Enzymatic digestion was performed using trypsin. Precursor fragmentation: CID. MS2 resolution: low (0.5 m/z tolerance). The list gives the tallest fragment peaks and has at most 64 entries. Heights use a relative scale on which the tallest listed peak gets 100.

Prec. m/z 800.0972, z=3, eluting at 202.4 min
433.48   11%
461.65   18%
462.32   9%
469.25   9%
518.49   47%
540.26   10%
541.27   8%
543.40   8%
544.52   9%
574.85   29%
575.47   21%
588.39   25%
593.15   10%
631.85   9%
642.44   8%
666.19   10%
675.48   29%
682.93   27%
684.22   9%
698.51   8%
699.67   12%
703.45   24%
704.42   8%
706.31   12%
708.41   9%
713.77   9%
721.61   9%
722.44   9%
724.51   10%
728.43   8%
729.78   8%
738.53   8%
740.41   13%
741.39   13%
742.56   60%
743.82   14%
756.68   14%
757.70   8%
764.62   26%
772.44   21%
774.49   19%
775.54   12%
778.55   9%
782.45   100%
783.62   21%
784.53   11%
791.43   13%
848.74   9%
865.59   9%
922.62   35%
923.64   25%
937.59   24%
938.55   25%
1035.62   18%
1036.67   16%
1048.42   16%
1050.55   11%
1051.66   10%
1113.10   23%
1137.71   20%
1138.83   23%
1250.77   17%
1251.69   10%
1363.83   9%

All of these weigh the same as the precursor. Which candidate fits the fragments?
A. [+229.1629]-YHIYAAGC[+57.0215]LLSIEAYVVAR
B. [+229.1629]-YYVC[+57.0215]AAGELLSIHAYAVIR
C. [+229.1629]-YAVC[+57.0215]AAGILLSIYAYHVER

Selected: C, [+229.1629]-YAVC[+57.0215]AAGILLSIYAYHVER. Matched b and y ion counts: 0 for A, 2 for B and 14 for C.

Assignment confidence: 99%
Fragment annotation:
- b8^2+, 518.49
- y4, 540.26
- b9^2+, 574.85
- y5, 703.45
- y5 iso1, 704.42
- y6, 774.49
- y6 iso1, 775.54
- b14^2+, 848.74
- b6, 865.59
- b7, 922.62
- b7 iso1, 923.64
- y7, 937.59
- b8, 1035.62
- b17^2+, 1048.42
- y8, 1050.55
- y9, 1137.71
- y10, 1250.77
- y10 iso1, 1251.69
- y11, 1363.83